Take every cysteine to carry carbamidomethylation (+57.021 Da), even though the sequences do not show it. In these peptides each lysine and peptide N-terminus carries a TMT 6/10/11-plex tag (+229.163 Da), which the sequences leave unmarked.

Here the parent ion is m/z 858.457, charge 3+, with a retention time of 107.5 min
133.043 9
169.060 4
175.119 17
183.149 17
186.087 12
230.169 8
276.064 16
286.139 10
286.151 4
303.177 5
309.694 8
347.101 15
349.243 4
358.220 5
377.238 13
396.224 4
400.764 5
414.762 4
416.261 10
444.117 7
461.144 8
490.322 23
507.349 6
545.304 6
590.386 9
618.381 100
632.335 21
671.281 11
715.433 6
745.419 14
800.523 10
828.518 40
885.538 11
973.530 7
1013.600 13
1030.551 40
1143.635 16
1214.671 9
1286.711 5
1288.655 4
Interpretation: FLQPIGQCDAALGDLLSELQR (near certain, 99%)
Molecular formula: C110[13C]4H186N29[15N]O35S; Observed mass: 2572.349 Da; Order not fixed by the main ion series: C8-D9, D14-L15
Marked peaks: y1 175.119, y2 303.177, y3 416.261, y4 545.304, y5 632.335, y6 745.419, y8 973.530, y9 1030.551, y10 1143.635, y11 1214.671, b1 377.238, b2 490.322, b3 618.381, b4 715.433, b5 828.518, b6 885.538, b7 1013.600, b9 1288.655, y2-NH3 286.151, a1 349.243, a3 590.386, a5 800.523, int GQ 186.087, int CD 276.064, int LGD 286.139, int CDA 347.101, int QPIG 396.224, int GQCD 461.144, int PIGQCD 671.281, Imm-C(cam) 133.043, intact tag 230.169

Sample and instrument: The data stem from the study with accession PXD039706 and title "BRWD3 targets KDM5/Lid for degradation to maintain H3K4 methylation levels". In terms of species, the sample is from Drosophila melanogaster. The study asks how the Cul4-DDB1 substrate receptor BRWD3 controls H3K4 methylation in Drosophila. Anti-HA immunoprecipitates from embryos expressing BRWD3-HA and from Oregon-R control embryos (three biological replicates each) were TMT-labelled, pooled and analysed together to find BRWD3 interactors. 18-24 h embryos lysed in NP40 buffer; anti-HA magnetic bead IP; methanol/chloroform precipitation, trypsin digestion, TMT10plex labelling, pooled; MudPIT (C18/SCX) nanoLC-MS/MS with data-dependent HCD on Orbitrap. Conditions of this sample: material: embryos; time: 18-24 h after egg laying; extract: anti-HA immunoprecipitation; mixed conditions: BRWD3-HA IP and Oregon-R control IP, 3 replicates each. Enzyme: trypsin. Instrument: Orbitrap Fusion; fragmentation: HCD.